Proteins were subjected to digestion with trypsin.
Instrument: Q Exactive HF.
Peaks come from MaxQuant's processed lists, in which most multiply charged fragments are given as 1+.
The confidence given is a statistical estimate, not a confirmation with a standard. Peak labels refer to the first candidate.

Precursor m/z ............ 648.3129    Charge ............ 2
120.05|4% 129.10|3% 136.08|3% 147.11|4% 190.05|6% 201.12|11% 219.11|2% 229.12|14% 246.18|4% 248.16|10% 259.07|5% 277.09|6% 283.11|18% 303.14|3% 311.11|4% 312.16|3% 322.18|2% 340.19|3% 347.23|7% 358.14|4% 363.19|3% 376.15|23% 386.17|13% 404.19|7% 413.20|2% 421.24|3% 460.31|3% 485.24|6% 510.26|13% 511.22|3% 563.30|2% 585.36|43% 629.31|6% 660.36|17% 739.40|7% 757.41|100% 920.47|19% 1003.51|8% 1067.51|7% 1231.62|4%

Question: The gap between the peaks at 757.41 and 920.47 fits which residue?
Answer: The observed gap, 163.06, agrees with the residue mass of tyrosine (Y), 163.06.

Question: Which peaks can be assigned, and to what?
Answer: 147.11 y1 +K, 248.16 y2 +T, 363.19 y3 +D, 563.30 y5 +SL, 660.36 y6 +P, 757.41 y7 +P, 920.47 y8 +Y, 1067.51 y9 +M[+15.9949], 229.12 b2 +VE, 376.15 b3 +M[+15.9949], 129.10 y1-H2O, 739.40 y7-H2O, 1003.51 y9-CH4SO, 312.16 b3-CH4SO, 358.14 b3-H2O, 201.12 a2, 259.07 internal EM[+15.9949]-H2O, 277.09 internal EM[+15.9949], 283.11 internal M[+15.9949]Y-CO, 311.11 internal M[+15.9949]Y, 413.20 internal PSLD, 510.26 internal PPSLD, 136.08 imm(Y)

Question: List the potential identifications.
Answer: {"VEM[+15.9949]YPPSLDTK": "99%"}

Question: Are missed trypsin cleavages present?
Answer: No, none.

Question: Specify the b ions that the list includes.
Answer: b2 and b3.